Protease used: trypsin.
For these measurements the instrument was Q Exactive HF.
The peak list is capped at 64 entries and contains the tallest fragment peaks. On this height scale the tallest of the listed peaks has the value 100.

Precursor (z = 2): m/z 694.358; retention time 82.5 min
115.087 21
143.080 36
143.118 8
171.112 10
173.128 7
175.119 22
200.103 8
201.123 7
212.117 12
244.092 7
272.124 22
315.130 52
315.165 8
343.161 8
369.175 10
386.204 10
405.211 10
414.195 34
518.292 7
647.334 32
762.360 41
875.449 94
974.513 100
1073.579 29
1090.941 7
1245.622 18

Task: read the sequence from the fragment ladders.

Charge 2+ and m/z 694.358 put the neutral mass of the precursor at 1386.701 Da.

y ions in order from the C-terminus, measured from water plus a proton (19.018):
y1 175.119: +156.101 = R
y3 405.211: +230.092 = a gap that could be E + T, or M + V
y4 518.292: +113.081 = L/I
y5 647.334: +129.042 = E
y6 762.360: +115.026 = D
y7 875.449: +113.089 = L/I
y8 974.513: +99.064 = V
y9 1073.579: +99.066 = V
y11 1245.622: +172.043 = a gap that could be D + G
Final y -> MH+: 142.09 = maybe A + A

Reading from the N-terminal end, the b series starts at a proton (1.007):
b2 143.080: +142.073 = maybe A + A
b3 200.103: +57.023 = G
b4 315.130: +115.027 = D
b5 414.195: +99.065 = V

Partial sequence: <gap 142.073>GDVVLDEL<gap 230.092>R. Mass does not tell L from I, so L stands for either.

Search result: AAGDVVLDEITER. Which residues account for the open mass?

142.073 = AA (calculated 142.074)
230.092 = TE (calculated 230.090)
Its calculated mass is 1386.699 Da, and the precursor gives 1386.701.

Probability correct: 0.99
Peak assignments:
* 115.087 = a2
* 143.080 = b2
* 175.119 = y1
* 200.103 = b3
* 244.092 = internal AGD
* 272.124 = internal GDV
* 315.130 = b4
* 343.161 = internal AGDV
* 386.204 = a5
* 405.211 = y3
* 414.195 = b5
* 518.292 = y4
* 647.334 = y5
* 762.360 = y6
* 875.449 = y7
* 974.513 = y8
* 1073.579 = y9
* 1245.622 = y11